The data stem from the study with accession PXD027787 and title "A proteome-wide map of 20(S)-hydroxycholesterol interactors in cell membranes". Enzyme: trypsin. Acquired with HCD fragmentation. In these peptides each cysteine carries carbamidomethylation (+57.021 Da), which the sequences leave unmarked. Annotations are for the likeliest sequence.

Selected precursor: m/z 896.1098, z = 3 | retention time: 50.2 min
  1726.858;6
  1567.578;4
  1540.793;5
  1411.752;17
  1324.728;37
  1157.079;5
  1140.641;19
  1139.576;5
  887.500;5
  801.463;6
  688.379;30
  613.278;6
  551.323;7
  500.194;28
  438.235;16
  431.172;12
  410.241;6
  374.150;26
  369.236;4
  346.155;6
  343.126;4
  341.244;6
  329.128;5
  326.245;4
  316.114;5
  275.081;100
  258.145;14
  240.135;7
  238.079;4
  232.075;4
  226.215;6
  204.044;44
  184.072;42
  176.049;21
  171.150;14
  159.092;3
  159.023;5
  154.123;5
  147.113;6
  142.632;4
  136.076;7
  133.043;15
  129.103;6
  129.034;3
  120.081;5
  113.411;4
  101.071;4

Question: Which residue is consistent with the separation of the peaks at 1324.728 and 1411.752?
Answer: The spacing comes out at 87.024. That corresponds to serine (S), residue mass 87.032.

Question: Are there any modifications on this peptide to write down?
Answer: Yes, it is modified: carbamylation on the N-terminus.

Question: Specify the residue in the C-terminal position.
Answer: K, lysine.

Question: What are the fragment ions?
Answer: y_1 = 147.113; y_3 = 438.235; y_4 = 551.323; y_5 = 688.379; y_6 = 801.463; y_9 = 1140.641; y_11 = 1324.728; y_12 = 1411.752; y_13 = 1540.793; y_15 = 1726.858; y_21²⁺ = 1157.079; b_1 = 204.044; b_2 = 275.081; b_3 = 374.150; b_4 = 431.172; y_1-H2O = 129.103; y_2-NH3 = 258.145; b_5-H2O = 500.194; b_6-H2O = 613.278; a_1 = 176.049; a_3 = 346.155; int EGE = 316.114; Q immonium = 101.071; C(cam) immonium = 133.043; Y immonium = 136.076

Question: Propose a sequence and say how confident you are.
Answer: (carb)-CAVGSILSEGEESPSPELIHLYQK (90%)

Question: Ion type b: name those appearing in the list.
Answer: b1, b2, b3 and b4.

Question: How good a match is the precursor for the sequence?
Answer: Theory gives m/z 896.1058; the error is then +4.5 ppm.